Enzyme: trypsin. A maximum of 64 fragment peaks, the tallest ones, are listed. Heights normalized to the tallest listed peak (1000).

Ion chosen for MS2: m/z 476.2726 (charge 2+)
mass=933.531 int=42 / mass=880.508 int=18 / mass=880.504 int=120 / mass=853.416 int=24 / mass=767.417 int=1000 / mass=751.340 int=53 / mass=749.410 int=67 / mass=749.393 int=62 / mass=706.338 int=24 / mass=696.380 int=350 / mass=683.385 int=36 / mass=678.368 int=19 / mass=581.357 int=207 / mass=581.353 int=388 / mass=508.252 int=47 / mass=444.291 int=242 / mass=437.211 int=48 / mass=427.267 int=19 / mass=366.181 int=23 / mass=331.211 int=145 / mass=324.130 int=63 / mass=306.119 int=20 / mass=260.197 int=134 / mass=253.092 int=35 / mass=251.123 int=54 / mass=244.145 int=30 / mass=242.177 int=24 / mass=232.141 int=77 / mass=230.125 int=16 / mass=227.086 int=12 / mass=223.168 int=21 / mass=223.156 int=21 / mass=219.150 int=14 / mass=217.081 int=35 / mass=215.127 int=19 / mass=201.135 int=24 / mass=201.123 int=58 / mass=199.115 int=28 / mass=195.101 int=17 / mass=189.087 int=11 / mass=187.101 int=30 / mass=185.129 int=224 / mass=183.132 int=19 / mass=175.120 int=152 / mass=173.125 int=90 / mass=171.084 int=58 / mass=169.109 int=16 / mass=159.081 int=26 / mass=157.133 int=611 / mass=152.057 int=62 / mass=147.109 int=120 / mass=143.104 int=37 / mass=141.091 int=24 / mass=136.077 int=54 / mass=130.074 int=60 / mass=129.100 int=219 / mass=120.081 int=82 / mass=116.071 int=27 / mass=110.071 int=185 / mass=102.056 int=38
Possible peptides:
1. AIADHLVGR - very strong
Mods: none; Chemical formula: C41H70N14O12; Error: +0.9 ppm; Bond coverage: 8 of 8; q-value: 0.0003; Precursor neutral mass: 950.531 Da; Residues the ladder does not order: none
Interpreted peaks: 175.120 y1, 232.141 y2, 331.211 y3, 444.291 y4, 581.353 y5, 696.380 y6, 767.417 y7, 880.504 y8, 185.129 b2, 508.252 b5, 427.267 y4-17, 678.368 y6-18, 749.410 y7-18, 157.133 a2, 253.092 internal DH, 324.130 internal ADH, 366.181 internal DHL, 110.071 imm H